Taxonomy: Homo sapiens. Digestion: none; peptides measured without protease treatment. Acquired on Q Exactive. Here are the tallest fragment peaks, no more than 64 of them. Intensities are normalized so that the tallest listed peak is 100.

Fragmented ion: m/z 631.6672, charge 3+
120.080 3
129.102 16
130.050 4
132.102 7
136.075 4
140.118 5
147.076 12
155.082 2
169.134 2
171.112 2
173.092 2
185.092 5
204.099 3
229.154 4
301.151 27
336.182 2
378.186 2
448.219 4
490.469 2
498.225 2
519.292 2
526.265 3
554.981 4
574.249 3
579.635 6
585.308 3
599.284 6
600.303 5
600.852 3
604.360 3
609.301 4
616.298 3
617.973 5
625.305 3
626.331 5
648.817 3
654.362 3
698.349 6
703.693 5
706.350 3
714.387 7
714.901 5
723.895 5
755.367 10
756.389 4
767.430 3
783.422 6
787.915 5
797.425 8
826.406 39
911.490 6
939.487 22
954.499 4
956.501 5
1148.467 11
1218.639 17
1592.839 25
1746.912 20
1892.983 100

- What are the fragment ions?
  * 147.076 = y1 +Q
* 204.099 = y2 +G
* 301.151 = y3 +P
* 448.219 = y4 +F
* 954.499 = y8
* 579.635 = y16³⁺
* 498.225 = b4
* 599.284 = b5 +T
* 698.349 = b6 +V
* 755.367 = b7 +G
* 378.186 = b7²⁺
* 826.406 = b8 +A
* 939.487 = b9 +L
* 1592.839 = b14
* 1746.912 = b16 +PG
* 130.050 = y1-NH3
* 714.387 = b13-H2O²⁺
* 787.915 = b14-H2O²⁺
* 911.490 = a9
* 1892.983 = precursor
* 155.082 = internal PG
* 526.265 = internal SKYF
* 120.080 = imm F
* 136.075 = imm Y

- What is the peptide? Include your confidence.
  * RPEDTVGALKSKYFPGQ (confidence 99%)